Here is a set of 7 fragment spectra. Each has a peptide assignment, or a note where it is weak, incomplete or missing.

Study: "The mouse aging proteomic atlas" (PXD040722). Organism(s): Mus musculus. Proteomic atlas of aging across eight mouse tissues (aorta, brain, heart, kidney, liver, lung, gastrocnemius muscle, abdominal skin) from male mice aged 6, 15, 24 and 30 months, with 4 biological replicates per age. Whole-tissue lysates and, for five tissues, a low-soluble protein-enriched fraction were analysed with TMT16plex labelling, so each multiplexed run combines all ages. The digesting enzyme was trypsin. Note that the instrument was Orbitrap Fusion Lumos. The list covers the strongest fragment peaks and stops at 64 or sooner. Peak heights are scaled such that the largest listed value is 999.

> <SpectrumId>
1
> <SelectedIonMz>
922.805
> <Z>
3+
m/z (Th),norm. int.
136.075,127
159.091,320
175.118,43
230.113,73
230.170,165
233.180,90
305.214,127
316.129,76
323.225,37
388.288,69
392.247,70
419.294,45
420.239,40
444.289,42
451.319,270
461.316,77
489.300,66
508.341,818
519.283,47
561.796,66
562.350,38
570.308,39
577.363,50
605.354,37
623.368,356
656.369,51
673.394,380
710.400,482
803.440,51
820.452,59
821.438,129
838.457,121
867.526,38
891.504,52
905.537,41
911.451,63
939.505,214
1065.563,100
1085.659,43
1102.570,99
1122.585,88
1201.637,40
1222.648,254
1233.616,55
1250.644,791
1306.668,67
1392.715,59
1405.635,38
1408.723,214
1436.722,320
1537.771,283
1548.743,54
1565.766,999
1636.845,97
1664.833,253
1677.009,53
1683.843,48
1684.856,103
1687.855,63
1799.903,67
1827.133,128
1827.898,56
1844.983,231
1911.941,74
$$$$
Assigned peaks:
| m/z | ion |
|---|---|
| 451.32 | y1 +K[TMTpro] |
| 508.34 | y2 +G |
| 623.37 | y3 +N[Deamidated] |
| 710.40 | y4 +S |
| 838.46 | y5 +Q |
| 939.51 | y6 +T |
| 1102.57 | y7 +Y |
| 1201.64 | y8 +V |
| 461.32 | b1 +[TMTpro]-R |
| 673.39 | b3 +PD |
| 891.50 | b5 +FA |
| 1065.56 | b7 +SS |
| 1122.59 | b8 +G |
| 561.80 | b8^2 |
| 1250.64 | b9 +Q |
| 1436.72 | b10 +W |
| 1565.77 | b11 +E |
| 1664.83 | b12 +V |
| 1827.90 | b13 +Y |
| 605.35 | y3-H2O |
| 821.44 | y5-NH3 |
| 656.37 | b3-NH3 |
| 803.44 | b4-NH3 |
| 1233.62 | b9-NH3 |
| 1548.74 | b11-NH3 |
| 1222.65 | a9 |
| 1408.72 | a10 |
| 1537.77 | a11 |
| 1636.85 | a12 |
| 1799.90 | a13 |
| 230.11 | internal TQ |
| 316.13 | internal WE |
| 136.08 | imm Y |
| 159.09 | imm W |
| 305.21 | whole tag |
Suggested sequence: [TMTpro]-RPDFASSGQWEVYTQSN[Deamidated]GK[TMTpro]
Reliability: 99%
Modified residues: a TMTpro tag on the N-terminus, deamidation on N17 and a TMTpro tag on K19; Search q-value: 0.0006; Taxon: Mus musculus

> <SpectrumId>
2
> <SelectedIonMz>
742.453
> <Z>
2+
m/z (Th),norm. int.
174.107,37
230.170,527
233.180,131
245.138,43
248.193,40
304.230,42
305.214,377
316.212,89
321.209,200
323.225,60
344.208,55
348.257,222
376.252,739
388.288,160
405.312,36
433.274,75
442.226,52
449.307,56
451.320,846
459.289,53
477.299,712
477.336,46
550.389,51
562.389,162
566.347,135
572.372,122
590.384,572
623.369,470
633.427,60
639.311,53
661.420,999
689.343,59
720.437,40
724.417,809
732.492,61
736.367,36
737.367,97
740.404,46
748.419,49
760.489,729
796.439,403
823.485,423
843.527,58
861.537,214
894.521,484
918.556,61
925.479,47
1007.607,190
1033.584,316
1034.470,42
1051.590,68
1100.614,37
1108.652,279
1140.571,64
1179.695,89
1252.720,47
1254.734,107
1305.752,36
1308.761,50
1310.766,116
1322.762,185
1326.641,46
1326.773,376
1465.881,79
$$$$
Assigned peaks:
| m/z | ion |
|---|---|
| 451.32 | y1 +K[TMTpro] |
| 566.35 | y2 +D |
| 623.37 | y3 +G |
| 724.42 | y4 +T |
| 823.49 | y5 +V |
| 894.52 | y6 +A |
| 1007.61 | y7 +I |
| 1108.65 | y8 +T |
| 376.25 | b1 +[TMTpro]-A |
| 477.30 | b2 +T |
| 590.38 | b3 +I |
| 661.42 | b4 +A |
| 760.49 | b5 +V |
| 861.54 | b6 +T |
| 918.56 | b7 +G |
| 1033.58 | b8 +D |
| 459.29 | b2-H2O |
| 572.37 | b3-H2O |
| 843.53 | b6-H2O |
| 348.26 | a1 |
| 449.31 | a2 |
| 562.39 | a3 |
| 633.43 | a4 |
| 732.49 | a5 |
| 305.21 | whole tag |
Suggested sequence: [TMTpro]-ATIAVTGDK[TMTpro]
Reliability: 99%
Modified residues: a TMTpro tag on the N-terminus and a TMTpro tag on K9; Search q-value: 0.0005

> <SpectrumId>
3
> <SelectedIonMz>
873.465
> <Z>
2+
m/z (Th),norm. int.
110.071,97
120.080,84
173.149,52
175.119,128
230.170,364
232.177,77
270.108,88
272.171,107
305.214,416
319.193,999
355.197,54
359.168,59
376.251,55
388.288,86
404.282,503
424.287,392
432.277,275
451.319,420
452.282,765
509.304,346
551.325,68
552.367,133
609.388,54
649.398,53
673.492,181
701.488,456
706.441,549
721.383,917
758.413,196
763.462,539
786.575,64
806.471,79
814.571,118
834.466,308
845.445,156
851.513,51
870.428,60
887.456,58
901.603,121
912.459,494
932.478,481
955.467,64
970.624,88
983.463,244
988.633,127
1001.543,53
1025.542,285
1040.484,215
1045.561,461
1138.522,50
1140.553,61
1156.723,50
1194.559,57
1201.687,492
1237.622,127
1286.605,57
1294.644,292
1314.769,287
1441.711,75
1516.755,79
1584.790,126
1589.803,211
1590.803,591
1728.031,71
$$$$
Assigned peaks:
| m/z | ion |
|---|---|
| 451.32 | y1 +K[+304.2071] |
| 552.37 | y2 +T |
| 609.39 | y3 +G |
| 706.44 | y4 +P |
| 763.46 | y5 +G |
| 912.46 | y6 +C[+45.9877] |
| 1025.54 | y7 +I |
| 1237.62 | y9 +PD |
| 1294.64 | y10 +G |
| 452.28 | b1 +[+304.2071]-F |
| 509.30 | b2 +G |
| 721.38 | b4 +PD |
| 834.47 | b5 +I |
| 983.46 | b6 +C[+45.9877] |
| 1040.48 | b7 +G |
| 1194.56 | b9 +PG |
| 424.29 | a1 |
| 806.47 | a5 |
| 955.47 | a6 |
| 270.11 | internal GPD |
| 120.08 | imm F |
| 305.21 | whole tag |
Suggested sequence: [+304.2071]-FGPDIC[+45.9877]GPGTK[+304.2071]
Reliability: 90%
Taxon: Mus musculus

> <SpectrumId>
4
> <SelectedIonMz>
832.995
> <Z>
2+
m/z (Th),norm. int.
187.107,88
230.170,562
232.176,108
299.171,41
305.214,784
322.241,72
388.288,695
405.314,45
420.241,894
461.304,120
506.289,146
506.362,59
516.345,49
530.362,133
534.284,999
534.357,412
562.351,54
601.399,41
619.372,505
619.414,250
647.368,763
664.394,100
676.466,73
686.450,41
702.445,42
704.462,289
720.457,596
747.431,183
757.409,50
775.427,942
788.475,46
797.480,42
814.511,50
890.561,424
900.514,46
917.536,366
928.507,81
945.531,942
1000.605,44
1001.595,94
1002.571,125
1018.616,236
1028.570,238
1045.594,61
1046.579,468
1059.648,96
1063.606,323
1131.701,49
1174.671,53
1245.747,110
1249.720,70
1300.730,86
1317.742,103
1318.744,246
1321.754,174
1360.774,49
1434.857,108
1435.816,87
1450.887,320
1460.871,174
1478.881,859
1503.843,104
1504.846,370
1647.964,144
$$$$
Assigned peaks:
| m/z | ion |
|---|---|
| 187.11 | y2 +PA |
| 619.41 | y3 +K[TMTpro] |
| 720.46 | y4 +T |
| 890.56 | y6 +GI |
| 1018.62 | y7 +Q |
| 1131.70 | y8 +I |
| 1245.75 | y9 +N |
| 420.24 | b1 +[TMTpro]-D |
| 534.28 | b2 +N |
| 647.37 | b3 +I |
| 775.43 | b4 +Q |
| 945.53 | b6 +GI |
| 1046.58 | b7 +T |
| 1478.88 | b8 +K[TMTpro] |
| 788.48 | b9^2 +P |
| 601.40 | y3-H2O |
| 702.45 | y4-H2O |
| 1000.61 | y7-H2O |
| 1001.60 | y7-NH3 |
| 757.41 | b4-H2O |
| 928.51 | b6-NH3 |
| 1028.57 | b7-H2O |
| 1460.87 | b8-H2O |
| 506.29 | a2 |
| 619.37 | a3 |
| 747.43 | a4 |
| 917.54 | a6 |
| 1450.89 | a8 |
| 299.17 | internal IQG |
| 506.36 | internal TK[TMTpro]-CO |
| 516.35 | internal TK[TMTpro]-H2O |
| 530.36 | internal K[TMTpro]P |
| 534.36 | internal TK[TMTpro] |
| 704.46 | internal GITK[TMTpro] |
| 305.21 | whole tag |
Suggested sequence: [TMTpro]-DNIQGITK[TMTpro]PA
Reliability: 99%
Modified residues: a TMTpro tag on the N-terminus and a TMTpro tag on K8; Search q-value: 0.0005; Taxon: Mus musculus

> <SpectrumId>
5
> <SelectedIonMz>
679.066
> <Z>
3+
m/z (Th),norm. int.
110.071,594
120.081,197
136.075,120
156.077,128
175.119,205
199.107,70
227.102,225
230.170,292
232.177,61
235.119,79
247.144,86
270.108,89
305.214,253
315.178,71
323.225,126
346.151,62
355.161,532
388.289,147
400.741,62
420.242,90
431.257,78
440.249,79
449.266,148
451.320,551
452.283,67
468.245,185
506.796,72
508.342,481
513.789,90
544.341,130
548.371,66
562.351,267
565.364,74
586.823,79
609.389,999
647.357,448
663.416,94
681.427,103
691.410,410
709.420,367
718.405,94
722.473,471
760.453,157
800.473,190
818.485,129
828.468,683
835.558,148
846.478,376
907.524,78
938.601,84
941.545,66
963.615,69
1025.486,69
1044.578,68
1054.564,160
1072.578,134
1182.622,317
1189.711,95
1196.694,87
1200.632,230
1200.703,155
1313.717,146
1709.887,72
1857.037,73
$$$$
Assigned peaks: none
Suggested sequence: unidentified

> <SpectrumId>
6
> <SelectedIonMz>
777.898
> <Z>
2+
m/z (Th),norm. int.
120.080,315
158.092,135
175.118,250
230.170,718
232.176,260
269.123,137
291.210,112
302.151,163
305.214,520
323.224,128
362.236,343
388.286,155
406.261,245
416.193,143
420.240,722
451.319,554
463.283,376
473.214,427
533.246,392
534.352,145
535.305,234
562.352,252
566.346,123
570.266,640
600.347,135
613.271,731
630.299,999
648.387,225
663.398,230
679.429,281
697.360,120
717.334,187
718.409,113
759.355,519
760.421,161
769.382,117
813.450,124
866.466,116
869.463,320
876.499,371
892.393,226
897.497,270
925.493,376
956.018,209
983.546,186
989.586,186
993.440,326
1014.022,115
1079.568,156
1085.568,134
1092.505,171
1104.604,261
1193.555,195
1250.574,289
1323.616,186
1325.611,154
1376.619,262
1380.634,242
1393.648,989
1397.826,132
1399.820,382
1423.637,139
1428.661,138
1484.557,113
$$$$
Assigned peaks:
| m/z | ion |
|---|---|
| 175.12 | y1 +R |
| 533.25 | y5 |
| 630.30 | y6 +P |
| 892.39 | y8 +DF |
| 993.44 | y9 +T |
| 1092.51 | y10 +V |
| 1193.56 | y11 +T |
| 362.24 | b1 +[TMTpro]-G |
| 463.28 | b2 +T |
| 562.35 | b3 +V |
| 663.40 | b4 +T |
| 925.49 | b6 +DF |
| 1079.57 | b8 +PG |
| 158.09 | y1-NH3 |
| 613.27 | y6-NH3 |
| 759.36 | y7-H2O |
| 760.42 | b5-H2O |
| 534.35 | a3 |
| 897.50 | a6 |
| 769.38 | prec-NH3^2 |
| 302.15 | internal FPG |
| 120.08 | imm F |
| 305.21 | whole tag |
Suggested sequence: [TMTpro]-GTVTDFPGFD[Dehydrated]GR
Reliability: 85%
Modified residues: a TMTpro tag on the N-terminus and dehydration on D10; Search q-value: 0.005; Taxon: Mus musculus

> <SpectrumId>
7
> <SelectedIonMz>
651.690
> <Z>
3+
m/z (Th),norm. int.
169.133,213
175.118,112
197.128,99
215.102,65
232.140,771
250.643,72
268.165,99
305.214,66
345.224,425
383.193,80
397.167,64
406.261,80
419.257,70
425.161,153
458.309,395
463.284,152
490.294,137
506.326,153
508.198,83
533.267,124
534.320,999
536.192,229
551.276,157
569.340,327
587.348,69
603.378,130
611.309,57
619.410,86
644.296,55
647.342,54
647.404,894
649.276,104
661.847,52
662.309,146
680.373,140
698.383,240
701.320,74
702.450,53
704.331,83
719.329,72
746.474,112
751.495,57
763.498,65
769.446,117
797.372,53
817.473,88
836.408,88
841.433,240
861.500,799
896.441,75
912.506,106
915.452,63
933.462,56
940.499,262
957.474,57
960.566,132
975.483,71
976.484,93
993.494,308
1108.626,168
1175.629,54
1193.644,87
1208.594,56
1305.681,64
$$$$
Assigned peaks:
| m/z | ion |
|---|---|
| 175.12 | y1 +R |
| 232.14 | y2 +G |
| 345.22 | y3 +L |
| 458.31 | y4 +L |
| 587.35 | y5 +E |
| 797.37 | y7 +GE[Cation:Al] |
| 896.44 | y8 +V |
| 993.49 | y9 +P |
| 406.26 | b1 +[TMTpro]-T |
| 463.28 | b2 +G |
| 534.32 | b3 +A |
| 647.40 | b4 +I |
| 746.47 | b5 +V |
| 861.50 | b6 +D |
| 960.57 | b7 +V |
| 569.34 | y5-H2O |
| 975.48 | y9-H2O |
| 506.33 | a3 |
| 619.41 | a4 |
| 169.13 | internal VP-CO |
| 197.13 | internal VP |
| 215.10 | internal VD |
| 536.19 | internal PVGE[Cation:Al]E |
| 649.28 | internal PVGE[Cation:Al]EL |
| 305.21 | whole tag |
Suggested sequence: [TMTpro]-TGAIVDVPVGEELLGR plus an aluminium ion in place of three protons (+23.958 Da), site not determined
Reliability: 90%
Taxon: Mus musculus